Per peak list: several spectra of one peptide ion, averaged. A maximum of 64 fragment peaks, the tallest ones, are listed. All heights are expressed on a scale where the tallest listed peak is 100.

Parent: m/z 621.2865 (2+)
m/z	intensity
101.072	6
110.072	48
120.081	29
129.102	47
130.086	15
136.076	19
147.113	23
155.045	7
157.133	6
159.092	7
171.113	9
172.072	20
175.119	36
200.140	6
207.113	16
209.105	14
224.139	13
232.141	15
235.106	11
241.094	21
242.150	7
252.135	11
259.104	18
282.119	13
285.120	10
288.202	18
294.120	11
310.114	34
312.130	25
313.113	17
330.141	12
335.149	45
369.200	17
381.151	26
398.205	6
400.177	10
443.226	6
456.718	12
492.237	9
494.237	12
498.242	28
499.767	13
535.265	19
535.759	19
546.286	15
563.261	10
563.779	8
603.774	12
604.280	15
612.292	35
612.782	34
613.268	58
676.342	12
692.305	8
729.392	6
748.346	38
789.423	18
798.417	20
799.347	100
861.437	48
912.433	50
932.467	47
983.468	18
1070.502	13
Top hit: GNSALWDEHGR
Posterior probability: 99%
PTMs: none; Elemental formula: C52H76N18O18; Calculated mass: 1240.5585 Da; Matched intensity: 43%; Backbone bonds with an ion: 9 of 10
Marked peaks:
- 110.07: Imm-H
- 155.05: b2-NH3
- 159.09: Imm-W
- 172.07: b2
- 175.12: y1
- 232.14: y2
- 241.09: b3-H2O
- 259.10: b3
- 312.13: b4-H2O
- 313.11: b4-NH3
- 330.14: b4
- 369.20: y3
- 400.18: y6++
- 443.23: b5
- 456.72: y7++
- 492.24: y8++
- 498.24: y4
- 535.76: y9++
- 613.27: y5
- 799.35: y6
- 912.43: y7
- 983.47: y8
- 1070.50: y9

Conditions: Sample origin: Escherichia coli. The peptide ions were fragmented by HCD.